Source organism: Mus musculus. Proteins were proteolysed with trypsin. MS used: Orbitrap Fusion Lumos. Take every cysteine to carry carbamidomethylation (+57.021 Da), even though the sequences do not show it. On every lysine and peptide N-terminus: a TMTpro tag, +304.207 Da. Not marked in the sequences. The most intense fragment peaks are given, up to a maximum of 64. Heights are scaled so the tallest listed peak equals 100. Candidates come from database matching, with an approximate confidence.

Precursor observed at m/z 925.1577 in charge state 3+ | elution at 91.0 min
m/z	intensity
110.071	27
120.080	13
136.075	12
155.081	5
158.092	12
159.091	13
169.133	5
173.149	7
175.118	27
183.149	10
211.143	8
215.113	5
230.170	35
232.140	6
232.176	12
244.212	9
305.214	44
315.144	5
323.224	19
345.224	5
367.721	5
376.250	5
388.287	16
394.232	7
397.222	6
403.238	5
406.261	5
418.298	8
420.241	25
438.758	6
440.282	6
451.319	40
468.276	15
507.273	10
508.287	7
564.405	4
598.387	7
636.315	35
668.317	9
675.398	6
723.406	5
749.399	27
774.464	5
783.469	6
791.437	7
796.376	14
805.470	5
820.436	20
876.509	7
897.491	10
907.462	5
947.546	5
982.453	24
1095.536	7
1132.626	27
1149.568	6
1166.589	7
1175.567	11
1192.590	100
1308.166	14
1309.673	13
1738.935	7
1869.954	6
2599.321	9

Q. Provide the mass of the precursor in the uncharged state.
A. From (m/z − 1.00728) × 3 we get 2772.451 Da.

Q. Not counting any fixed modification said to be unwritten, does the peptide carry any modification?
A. The answer is no.

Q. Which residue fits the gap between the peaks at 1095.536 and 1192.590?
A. The peaks are 97.054 apart, matching proline (P) with residue mass 97.053.

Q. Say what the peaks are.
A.
- 175.118: y1 +R
- 232.140: y2 +G
- 345.224: y3 +L
- 508.287: y4 +Y
- 668.317: y5 +C
- 796.376: y6 +Q
- 982.453: y7 +W
- 1095.536: y8 +L
- 1192.590: y9 +P
- 1738.935: y11 +NK
- 420.241: b1 +D
- 507.273: b2 +S
- 636.315: b3 +E
- 749.399: b4 +L
- 820.436: b5 +A
- 907.462: b6 +S
- 1149.568: b8 +QN
- 791.437: b9 2+ +K
- 2599.321: b17
- 158.092: y1-NH3
- 215.113: y2-NH3
- 1175.567: y9-NH3
- 183.149: int(PL-CO)
- 211.143: int(PL)
- 315.144: int(WQ)
- 397.222: int(PLW)
- 136.075: imm. Y
- 159.091: imm. W
- 305.214: intact tag

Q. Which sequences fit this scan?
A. DSELASQNKPLWQCYLGR, probability 0.99

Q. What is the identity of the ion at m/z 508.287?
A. The m/z 508.287 peak is y4, meaning the last 4 residues (YLGR), charge 1+.